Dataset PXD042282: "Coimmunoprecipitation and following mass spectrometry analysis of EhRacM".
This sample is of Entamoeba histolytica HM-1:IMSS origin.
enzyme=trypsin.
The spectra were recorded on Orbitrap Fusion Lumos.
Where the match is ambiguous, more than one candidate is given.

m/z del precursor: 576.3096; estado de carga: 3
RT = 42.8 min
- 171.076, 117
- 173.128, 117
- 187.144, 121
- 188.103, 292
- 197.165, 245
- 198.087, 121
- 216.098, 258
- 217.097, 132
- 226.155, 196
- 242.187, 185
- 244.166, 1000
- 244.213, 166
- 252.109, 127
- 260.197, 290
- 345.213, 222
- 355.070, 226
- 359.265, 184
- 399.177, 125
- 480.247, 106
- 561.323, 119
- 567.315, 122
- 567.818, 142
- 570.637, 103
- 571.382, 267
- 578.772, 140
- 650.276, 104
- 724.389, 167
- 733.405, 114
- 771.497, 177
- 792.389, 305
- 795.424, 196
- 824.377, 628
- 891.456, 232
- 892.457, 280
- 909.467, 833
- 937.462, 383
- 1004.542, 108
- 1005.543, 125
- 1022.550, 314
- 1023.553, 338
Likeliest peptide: FNHNGKEESILLTPK
Conf.: 0.90
Other possibilities: none close
PTMs: none | Formula: C77H123N21O24 | Mass error: +1.1 ppm | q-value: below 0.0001
What each peak is:
- 171.076, 117 = none
- 173.128, 117 = none
- 187.144, 121 = none
- 188.103, 292 = none
- 197.165, 245 = none
- 198.087, 121 = none
- 216.098, 258 = none
- 217.097, 132 = none
- 226.155, 196 = y2-H2O
- 242.187, 185 = none
- 244.166, 1000 = y2
- 244.213, 166 = none
- 252.109, 127 = none
- 260.197, 290 = none
- 345.213, 222 = y3
- 355.070, 226 = none
- 359.265, 184 = none
- 399.177, 125 = b3
- 480.247, 106 = none
- 561.323, 119 = none
- 567.315, 122 = none
- 567.818, 142 = none
- 570.637, 103 = precursor-NH3^3
- 571.382, 267 = y5
- 578.772, 140 = b10^2
- 650.276, 104 = none
- 724.389, 167 = none
- 733.405, 114 = y13^2
- 771.497, 177 = y7
- 792.389, 305 = none
- 795.424, 196 = none
- 824.377, 628 = none
- 891.456, 232 = none
- 892.457, 280 = none
- 909.467, 833 = none
- 937.462, 383 = none
- 1004.542, 108 = none
- 1005.543, 125 = none
- 1022.550, 314 = none
- 1023.553, 338 = none
Probable second peptide in the scan: KINAYSDVLK (2+), giving b2 at 242.187, y2 at 260.197, y3 at 359.265, y5 at 561.323, y6 at 724.389, b7 at 792.389, y7 at 795.424, b8 at 891.456, y8 at 909.467, b9 at 1004.542, y9 at 1022.550